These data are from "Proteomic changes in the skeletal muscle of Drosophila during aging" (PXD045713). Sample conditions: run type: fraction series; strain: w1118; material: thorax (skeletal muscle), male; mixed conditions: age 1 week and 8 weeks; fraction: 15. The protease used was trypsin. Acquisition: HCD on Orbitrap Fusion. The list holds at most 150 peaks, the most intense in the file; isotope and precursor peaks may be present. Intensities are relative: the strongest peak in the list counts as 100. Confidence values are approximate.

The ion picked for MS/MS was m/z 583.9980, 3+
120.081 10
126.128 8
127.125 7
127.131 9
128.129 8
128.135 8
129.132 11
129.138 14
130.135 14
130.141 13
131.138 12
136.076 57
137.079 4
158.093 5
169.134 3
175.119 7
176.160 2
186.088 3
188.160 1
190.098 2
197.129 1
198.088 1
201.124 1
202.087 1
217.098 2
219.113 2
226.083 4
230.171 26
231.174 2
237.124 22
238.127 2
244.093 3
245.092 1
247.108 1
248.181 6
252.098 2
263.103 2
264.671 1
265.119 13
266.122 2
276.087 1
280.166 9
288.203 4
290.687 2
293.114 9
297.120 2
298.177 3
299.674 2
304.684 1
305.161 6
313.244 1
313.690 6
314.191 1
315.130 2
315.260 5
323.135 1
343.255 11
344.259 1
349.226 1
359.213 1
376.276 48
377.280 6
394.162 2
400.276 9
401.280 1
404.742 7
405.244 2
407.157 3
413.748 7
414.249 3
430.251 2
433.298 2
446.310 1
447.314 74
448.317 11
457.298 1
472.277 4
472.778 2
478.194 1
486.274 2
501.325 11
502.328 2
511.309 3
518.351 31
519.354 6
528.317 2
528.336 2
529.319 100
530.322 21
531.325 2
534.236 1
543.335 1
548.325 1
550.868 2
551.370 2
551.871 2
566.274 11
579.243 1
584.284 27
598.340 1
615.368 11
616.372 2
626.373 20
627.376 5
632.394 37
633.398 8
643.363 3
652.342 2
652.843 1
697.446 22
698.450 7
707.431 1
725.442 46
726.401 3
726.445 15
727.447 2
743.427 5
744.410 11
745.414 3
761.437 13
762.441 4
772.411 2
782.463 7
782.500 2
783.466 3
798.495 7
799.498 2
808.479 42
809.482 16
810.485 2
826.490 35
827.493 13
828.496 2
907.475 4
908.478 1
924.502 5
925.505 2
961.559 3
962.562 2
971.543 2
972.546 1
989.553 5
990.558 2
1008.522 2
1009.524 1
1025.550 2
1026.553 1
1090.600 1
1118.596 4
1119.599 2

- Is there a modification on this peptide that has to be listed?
  Yes - a TMT 6/10/11-plex tag on the N-terminus and a TMT 6/10/11-plex tag on K12.

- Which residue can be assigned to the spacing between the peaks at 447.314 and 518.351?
  The interval measures 71.037 and matches alanine (A), residue mass 71.037.

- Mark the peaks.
  y1 (376.276); y2 (447.314); y3 (518.351); y4 (632.394); y5 (761.437); y6 (924.502); y7 (1025.550); b1 (343.255); b2 (400.276); b3 (529.319); b4 (626.373); b5 (725.442); b6 (826.490); b7 (989.553); b8 (1118.596); y4-NH3 (615.368); y5-H2O (743.427); y5-NH3 (744.410); y6-NH3 (907.475); y7-NH3 (1008.522); b3-H2O (511.309); b5-H2O (707.431); b6-H2O (808.479); b7-H2O (971.543); a1 (315.260); a3 (501.325); a5 (697.446); a6 (798.495); a7 (961.559); a8 (1090.600); int. NA-CO (158.093); int. PV-CO (169.134); int. NA (186.088); int. PV (197.129); int. VT (201.124); int. EN-H2O (226.083); int. TY-CO (237.124); int. EN (244.093); int. TY-H2O (247.108); int. TY (265.119); int. PVT-H2O (280.166); int. YE (293.114); int. ENA-H2O (297.120); int. PVT (298.177); int. ENA (315.130); int. TYE (394.162); int. YEN (407.157); int. YENA (478.194); imm Y (136.076); tag ion (230.171); reporter (126.128); reporter (127.125); reporter (127.131); reporter (128.129); reporter (128.135); reporter (129.132); reporter (129.138); reporter (130.135); reporter (130.141); reporter (131.138); imm Y isotope (137.079); tag ion isotope (231.174); int. TY-CO isotope (238.127); int. TY isotope (266.122); b1 isotope (344.259); y1 isotope (377.280); b2 isotope (401.280); y2 isotope (448.317); a3 isotope (502.328); y3 isotope (519.354); b3 isotope (530.322); b3 2nd isotope (531.325); y4-NH3 isotope (616.372); b4 isotope (627.376); y4 isotope (633.398); a5 isotope (698.450); b5 isotope (726.445); b5 2nd isotope (727.447); y5-NH3 isotope (745.414); y5 isotope (762.441); a6 isotope (799.498); b6-H2O isotope (809.482); b6-H2O 2nd isotope (810.485); b6 isotope (827.493); b6 2nd isotope (828.496); y6-NH3 isotope (908.478); y6 isotope (925.505); a7 isotope (962.562); b7-H2O isotope (972.546); b7 isotope (990.558); y7-NH3 isotope (1009.524); y7 isotope (1026.553); b8 isotope (1119.599)

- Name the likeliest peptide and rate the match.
  [+229.1629]-IGEPVTYENAAK[+229.1629] [high]

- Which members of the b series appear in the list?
  b1, b2, b3, b4, b5, b6, b7 and b8.

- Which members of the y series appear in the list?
  y1, y2, y3, y4, y5, y6 and y7.

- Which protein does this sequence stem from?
  Replication protein A 70 kDa DNA-binding subunit (RPA1, Q24492), residues 115 to 126.

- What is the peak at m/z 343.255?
  m/z 343.255: b1, the first residue (I), charge 1+.